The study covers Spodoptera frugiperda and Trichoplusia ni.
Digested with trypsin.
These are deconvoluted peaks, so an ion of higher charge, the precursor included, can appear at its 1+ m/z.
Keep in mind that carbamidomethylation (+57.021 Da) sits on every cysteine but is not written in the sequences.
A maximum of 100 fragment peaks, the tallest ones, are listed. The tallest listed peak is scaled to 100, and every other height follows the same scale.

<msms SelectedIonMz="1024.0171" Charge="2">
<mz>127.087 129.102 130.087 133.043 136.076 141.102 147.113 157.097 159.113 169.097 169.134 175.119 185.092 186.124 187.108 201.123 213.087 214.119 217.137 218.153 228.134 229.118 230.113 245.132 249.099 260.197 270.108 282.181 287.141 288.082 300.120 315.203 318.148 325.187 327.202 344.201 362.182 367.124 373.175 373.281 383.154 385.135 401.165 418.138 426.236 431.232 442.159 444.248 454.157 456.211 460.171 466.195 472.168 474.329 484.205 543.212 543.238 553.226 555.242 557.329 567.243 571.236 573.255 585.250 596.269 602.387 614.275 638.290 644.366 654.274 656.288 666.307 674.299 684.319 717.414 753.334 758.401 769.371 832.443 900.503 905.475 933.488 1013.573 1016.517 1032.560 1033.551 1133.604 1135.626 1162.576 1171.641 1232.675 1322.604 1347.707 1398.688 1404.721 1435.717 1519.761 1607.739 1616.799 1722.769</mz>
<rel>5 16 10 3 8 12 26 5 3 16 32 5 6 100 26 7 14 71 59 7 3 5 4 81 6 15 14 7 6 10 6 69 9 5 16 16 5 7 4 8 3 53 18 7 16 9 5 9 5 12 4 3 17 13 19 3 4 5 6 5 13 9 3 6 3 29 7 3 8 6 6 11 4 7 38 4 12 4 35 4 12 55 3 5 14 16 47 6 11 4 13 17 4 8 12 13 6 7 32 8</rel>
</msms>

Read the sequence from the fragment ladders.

Precursor m/z = 1024.0171, charge = 2+, neutral mass = 2046.020 Da.

y fragments, read from the C-terminus, starting with one water and one proton (19.018):
y1 147.113: +128.095 = K
y2 260.197: +113.084 = L/I
y3 373.281: +113.084 = L/I
y4 474.329: +101.048 = T
y? 602.387: +128.058 = a gap (could be Q, or A + G, in either order)
y? 717.414: +115.027 = D
y? 832.443: +115.029 = maybe D
y? 933.488: +101.045 = T
y? 1032.560: +99.072 = V
y? 1133.604: +101.044 = T
y? 1232.675: +99.071 = V
y? 1347.707: +115.032 = D
y? 1404.721: +57.014 = G
y? 1519.761: +115.040 = D
y? 1616.799: +97.038 = P
Intact peptide (MH+) less the final y ion: 430.23 = an unread stretch

We read the b series from the N-terminus, starting from a proton (1.007):
b2 245.132: +244.125 = a gap (could be F + P, or L/I + M, in either order)
b3 344.201: +99.069 = V
b4 431.232: +87.031 = S

From these steps alone: [gap 244.125]VSPDGDVTVT[gap 115.029]D[gap 128.058]TLLK. L = Leu or Ile.

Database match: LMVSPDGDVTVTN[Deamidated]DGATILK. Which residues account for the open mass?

Gap 244.125 -> LM (244.125)
Gap 115.029 -> N[Deamidated] (115.027)
Gap 128.058 -> GA (128.059)
Whole peptide: calculated 2046.019 Da, measured 2046.020.

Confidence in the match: 99%
Peak identities:
- 147.113: y1 +K
- 260.197: y2 +L
- 373.281: y3 +I
- 474.329: y4 +T
- 602.387: y6 +GA
- 717.414: y7 +D
- 832.443: y8 +N[Deamidated]
- 933.488: y9 +T
- 1032.560: y10 +V
- 1133.604: y11 +T
- 1232.675: y12 +V
- 1347.707: y13 +D
- 1404.721: y14 +G
- 1519.761: y15 +D
- 1616.799: y16 +P
- 245.132: b2 +LM
- 344.201: b3 +V
- 431.232: b4 +S
- 129.102: y1-H2O
- 130.087: y1-NH3
- 217.137: a2
- 230.113: internal GAT
- 270.108: internal PDG
- 288.082: internal DGD
- 300.120: internal SPD
- 318.148: internal MVS
- 385.135: internal PDGD
- 484.205: internal PDGDV
- 585.250: internal PDGDVT